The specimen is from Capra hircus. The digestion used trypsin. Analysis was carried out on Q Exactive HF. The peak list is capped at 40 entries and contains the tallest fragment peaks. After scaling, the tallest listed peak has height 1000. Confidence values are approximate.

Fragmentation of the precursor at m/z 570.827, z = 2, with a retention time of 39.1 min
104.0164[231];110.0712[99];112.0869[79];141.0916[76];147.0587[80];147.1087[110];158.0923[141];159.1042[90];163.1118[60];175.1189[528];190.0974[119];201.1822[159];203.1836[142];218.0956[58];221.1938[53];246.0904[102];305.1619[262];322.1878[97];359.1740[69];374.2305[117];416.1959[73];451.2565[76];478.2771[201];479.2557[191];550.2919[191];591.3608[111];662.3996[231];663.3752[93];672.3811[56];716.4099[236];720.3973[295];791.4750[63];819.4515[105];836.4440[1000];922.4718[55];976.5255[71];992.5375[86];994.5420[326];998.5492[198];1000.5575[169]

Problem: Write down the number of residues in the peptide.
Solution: Length: 7 residues.

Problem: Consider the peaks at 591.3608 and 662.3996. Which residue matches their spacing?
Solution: Between the peaks lies a gap of 71.0388, matching alanine (A), for which the residue mass is 71.0371.

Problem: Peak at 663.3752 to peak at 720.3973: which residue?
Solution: Observed 57.0221, residue mass 57.0215, matched to glycine (G).

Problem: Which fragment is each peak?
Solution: 175.1189: y1, 322.1878: y2, 478.2771: y4, 591.3608: y5, 662.3996: y6, 479.2557: b1, 550.2919: b2, 663.3752: b3, 720.3973: b4, 158.0923: y1-NH3, 305.1619: y2-NH3, 451.2565: a1, 112.0869: imm R-NH3

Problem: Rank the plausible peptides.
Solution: [iTRAQ8plex]-C[Propionamide]ALGVFR
Confidence: probable, 90%

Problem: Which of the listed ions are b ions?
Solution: b1, b2, b3 and b4.

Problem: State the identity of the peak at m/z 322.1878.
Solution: Ion y2 is the peak at m/z 322.1878: the last 2 residues (FR), charge 1+.